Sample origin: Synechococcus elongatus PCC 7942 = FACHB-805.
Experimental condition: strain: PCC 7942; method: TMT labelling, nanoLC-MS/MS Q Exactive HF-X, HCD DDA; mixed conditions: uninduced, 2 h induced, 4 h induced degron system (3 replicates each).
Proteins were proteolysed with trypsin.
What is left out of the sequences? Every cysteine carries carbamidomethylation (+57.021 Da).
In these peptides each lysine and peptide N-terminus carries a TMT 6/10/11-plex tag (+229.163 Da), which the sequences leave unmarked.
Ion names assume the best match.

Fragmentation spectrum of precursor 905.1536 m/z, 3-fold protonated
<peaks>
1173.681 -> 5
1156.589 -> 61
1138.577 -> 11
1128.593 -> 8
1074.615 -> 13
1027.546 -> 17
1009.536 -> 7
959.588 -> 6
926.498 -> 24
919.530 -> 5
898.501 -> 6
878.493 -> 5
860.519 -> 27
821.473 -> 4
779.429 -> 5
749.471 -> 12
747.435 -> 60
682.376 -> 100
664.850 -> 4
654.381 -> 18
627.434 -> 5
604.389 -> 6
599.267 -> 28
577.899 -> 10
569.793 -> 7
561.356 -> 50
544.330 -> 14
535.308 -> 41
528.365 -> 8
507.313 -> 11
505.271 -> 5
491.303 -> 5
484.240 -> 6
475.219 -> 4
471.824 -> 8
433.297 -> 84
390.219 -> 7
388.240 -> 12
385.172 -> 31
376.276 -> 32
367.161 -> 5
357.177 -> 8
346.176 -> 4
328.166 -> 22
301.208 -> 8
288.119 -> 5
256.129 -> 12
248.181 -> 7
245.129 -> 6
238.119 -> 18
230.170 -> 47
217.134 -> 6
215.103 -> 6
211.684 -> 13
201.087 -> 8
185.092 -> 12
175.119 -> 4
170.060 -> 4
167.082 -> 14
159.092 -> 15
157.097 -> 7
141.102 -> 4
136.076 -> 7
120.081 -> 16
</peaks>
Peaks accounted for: 376.276 y1 +K | 433.297 y2 +G | 561.356 y3 +Q | 747.435 y4 +W | 860.519 y5 +L | 959.588 y6 +V | 1074.615 y7 +D | 1173.681 y8 +V | 301.208 b1 +A | 388.240 b2 +S | 535.308 b3 +F | 682.376 b4 +F | 779.429 b5 +P | 926.498 b6 +F | 1027.546 b7 +T | 1156.589 b8 +E | 544.330 y3-NH3 | 1009.536 b7-H2O | 1138.577 b8-H2O | 507.313 a3 | 654.381 a4 | 898.501 a6 | 1128.593 a8 | 157.097 int(PS-CO) | 167.082 int(PS-H2O) | 185.092 int(PS) | 201.087 int(AE) | 215.103 int(VD) | 217.134 int(FP-CO) | 238.119 int(PSA-H2O) | 245.129 int(FP) | 256.129 int(PSA) | 288.119 int(SAE) | 328.166 int(PFT-H2O) | 346.176 int(PFT) | 385.172 int(EPSA) | 475.219 int(PFTE) | 484.240 int(PSAEV) | 599.267 int(PSAEVD) | 120.081 imm. F | 159.092 imm. W | 230.170 tag ion
Likeliest peptide: ASFFPFTEPSAEVDVLWQGK - 0.99
Modifications: only the fixed ones | Elemental formula: C123[13C]8H191N25[15N]2O35 | Precursor error: +6.8 ppm